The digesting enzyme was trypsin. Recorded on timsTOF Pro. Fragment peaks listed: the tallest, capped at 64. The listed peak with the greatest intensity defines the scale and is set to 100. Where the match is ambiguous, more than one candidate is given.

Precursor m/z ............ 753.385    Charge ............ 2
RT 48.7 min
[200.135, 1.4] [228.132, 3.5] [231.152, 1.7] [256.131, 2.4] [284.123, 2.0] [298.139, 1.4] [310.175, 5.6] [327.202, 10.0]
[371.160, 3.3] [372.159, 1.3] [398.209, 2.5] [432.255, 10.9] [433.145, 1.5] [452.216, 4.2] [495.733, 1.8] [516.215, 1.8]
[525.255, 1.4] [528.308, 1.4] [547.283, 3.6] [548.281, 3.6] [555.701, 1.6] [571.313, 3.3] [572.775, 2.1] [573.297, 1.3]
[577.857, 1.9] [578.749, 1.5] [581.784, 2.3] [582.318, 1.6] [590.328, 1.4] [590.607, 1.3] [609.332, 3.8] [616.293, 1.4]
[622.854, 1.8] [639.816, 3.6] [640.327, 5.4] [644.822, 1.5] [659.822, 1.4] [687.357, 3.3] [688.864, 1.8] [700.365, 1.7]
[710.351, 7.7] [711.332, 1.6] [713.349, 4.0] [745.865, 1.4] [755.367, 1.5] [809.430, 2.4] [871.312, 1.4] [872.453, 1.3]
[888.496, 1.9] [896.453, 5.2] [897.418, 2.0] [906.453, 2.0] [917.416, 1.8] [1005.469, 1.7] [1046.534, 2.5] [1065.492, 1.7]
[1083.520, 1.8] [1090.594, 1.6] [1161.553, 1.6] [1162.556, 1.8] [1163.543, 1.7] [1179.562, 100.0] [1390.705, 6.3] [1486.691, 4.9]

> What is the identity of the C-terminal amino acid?
Arginine, symbol R.

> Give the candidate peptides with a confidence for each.
#1 NLVPGESVYN[Deamidated]EKR (very high)

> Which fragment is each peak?
mz,ion
228.132,b2
284.123,int PGE
310.175,b3-17
327.202,b3
432.255,y3
547.283,y4
581.784,y10-17^2
639.816,y11^2
687.357,y12-18^2
710.351,y5
809.430,y6
896.453,y7
1065.492,y9-17
1161.553,y10-18
1162.556,y10-17
1179.562,y10

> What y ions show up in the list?
y3, y4, y5, y6, y7, y10 and y11.